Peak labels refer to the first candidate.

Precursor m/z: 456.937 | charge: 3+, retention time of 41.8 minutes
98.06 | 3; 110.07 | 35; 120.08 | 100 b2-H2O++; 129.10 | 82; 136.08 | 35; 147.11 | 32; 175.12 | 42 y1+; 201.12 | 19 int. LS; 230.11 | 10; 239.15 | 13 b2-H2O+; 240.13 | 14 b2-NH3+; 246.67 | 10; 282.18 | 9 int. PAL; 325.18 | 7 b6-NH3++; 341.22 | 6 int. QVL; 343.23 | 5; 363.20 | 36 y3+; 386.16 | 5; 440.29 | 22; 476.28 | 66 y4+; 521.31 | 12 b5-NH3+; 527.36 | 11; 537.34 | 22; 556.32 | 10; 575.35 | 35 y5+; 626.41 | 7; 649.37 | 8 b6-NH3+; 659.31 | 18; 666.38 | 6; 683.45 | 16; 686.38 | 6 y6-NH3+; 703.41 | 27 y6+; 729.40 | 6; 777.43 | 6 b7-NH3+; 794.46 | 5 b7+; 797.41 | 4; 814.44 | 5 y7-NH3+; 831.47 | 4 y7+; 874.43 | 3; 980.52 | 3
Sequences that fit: {"QKPALQQVLSTR": 0.99}
Elemental formula: C59H105N19O18; Theoretical neutral mass: 1367.7885 Da; Intensity explained: 55%; Cleavages seen: 6 of 11; Protein: Mediator of RNA polymerase II transcription subunit 16 (Med16, Q6PGF3); Protein's organism: Mus musculus; Observed mass: 1367.789 Da; Stretches of unproven order: Q1-L5, S10-T11

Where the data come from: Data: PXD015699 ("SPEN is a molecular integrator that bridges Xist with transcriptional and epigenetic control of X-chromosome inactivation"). Sample organism: Mus musculus. Experimental condition: material: nuclear extract; extract: GFP-trap immunoprecipitate. Enzyme used for proteolysis: trypsin. Recorded with HCD fragmentation (instrument: Q Exactive HF-X).